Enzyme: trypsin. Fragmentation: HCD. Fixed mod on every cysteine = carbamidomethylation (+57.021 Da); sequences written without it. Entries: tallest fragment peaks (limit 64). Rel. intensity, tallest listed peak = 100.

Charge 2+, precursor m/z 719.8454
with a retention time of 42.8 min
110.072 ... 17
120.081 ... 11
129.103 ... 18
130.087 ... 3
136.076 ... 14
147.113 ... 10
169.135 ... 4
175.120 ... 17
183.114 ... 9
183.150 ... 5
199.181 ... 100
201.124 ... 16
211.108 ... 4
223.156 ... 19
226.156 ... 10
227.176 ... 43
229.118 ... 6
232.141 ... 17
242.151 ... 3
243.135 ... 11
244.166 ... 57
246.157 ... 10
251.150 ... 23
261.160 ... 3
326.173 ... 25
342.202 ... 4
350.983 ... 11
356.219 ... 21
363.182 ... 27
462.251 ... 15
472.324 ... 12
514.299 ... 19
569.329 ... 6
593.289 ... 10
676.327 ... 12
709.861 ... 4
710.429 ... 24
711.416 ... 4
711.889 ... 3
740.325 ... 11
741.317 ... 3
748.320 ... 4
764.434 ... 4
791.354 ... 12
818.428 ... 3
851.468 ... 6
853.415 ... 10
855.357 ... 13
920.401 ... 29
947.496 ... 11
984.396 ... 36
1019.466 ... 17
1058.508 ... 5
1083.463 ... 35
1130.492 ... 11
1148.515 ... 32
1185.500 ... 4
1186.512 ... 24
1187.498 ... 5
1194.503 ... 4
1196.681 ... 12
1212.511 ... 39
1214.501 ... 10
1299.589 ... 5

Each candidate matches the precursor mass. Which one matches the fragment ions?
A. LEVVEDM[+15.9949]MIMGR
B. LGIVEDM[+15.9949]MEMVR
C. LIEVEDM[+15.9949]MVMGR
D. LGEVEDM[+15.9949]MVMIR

Pick C, LIEVEDM[+15.9949]MVMGR. Matched b and y ions per candidate: 5 for A, 1 for B, 12 for C and 1 for D.

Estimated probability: 95%
Peak identities: 175.120 is y1, 232.141 is y2, 363.182 is y3, 462.251 is y4, 593.289 is y5, 740.325 is y6, 855.357 is y7, 984.396 is y8, 1083.463 is y9, 1212.511 is y10, 227.176 is b2, 356.219 is b3, 676.327 is y6-CH4SO, 791.354 is y7-CH4SO, 920.401 is y8-CH4SO, 1019.466 is y9-CH4SO, 1148.515 is y10-CH4SO, 1194.503 is y10-H2O, 199.181 is a2, 201.124 is internal EV-CO, 211.108 is internal EV-H2O, 229.118 is internal EV, 243.135 is internal IE, 342.202 is internal IEV